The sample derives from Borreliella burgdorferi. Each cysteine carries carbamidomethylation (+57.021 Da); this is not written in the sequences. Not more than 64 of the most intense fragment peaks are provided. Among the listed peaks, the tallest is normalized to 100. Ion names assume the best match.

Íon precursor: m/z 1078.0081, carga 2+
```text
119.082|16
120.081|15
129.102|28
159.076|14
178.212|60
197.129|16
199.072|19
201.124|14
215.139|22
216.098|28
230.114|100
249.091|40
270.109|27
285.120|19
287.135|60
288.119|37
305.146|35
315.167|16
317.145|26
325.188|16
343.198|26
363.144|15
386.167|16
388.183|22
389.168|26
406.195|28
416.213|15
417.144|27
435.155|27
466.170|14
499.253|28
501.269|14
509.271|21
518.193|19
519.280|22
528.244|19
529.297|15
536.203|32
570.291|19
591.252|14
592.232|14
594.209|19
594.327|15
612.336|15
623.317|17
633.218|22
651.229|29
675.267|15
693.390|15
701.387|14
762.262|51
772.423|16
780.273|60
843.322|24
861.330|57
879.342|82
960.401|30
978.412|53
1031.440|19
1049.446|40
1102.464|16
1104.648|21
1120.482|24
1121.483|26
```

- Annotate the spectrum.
  305.146,y(3)+
406.195,y(4)+
519.280,y(5)+
288.119,b(3)+
435.155,b(4)+
536.203,b(5)+
651.229,b(6)+
780.273,b(7)+
879.342,b(8)+
978.412,b(9)+
1049.446,b(10)+
1120.482,b(11)+
287.135,y(3)-H2O+
388.183,y(4)-H2O+
389.168,y(4)-NH3+
501.269,y(5)-H2O+
701.387,y(7)-H2O+
270.109,b(3)-H2O+
417.144,b(4)-H2O+
518.193,b(5)-H2O+
633.218,b(6)-H2O+
762.262,b(7)-H2O+
861.330,b(8)-H2O+
960.401,b(9)-H2O+
1031.440,b(10)-H2O+
159.076,a(2)+
197.129,int LT-H2O
201.124,int SI
215.139,int LT
216.098,int TN
230.114,int TQ
249.091,int TM[Oxidation]
315.167,int NSI
317.145,int TTN
325.188,int LTQ-H2O
343.198,int LTQ
416.213,int TNSI
1121.483,b(11)+ isotope

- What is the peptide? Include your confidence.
  DATM[Oxidation]TDEVVAATTNSILTQSA
Probability: 99%

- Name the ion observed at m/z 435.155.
  Peak at m/z 435.155, assigned b(4)+: the first 4 residues (DATM), charge 1+.

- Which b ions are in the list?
  b3, b4, b5, b6, b7, b8, b9, b10 and b11.

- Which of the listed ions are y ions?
  y3, y4 and y5.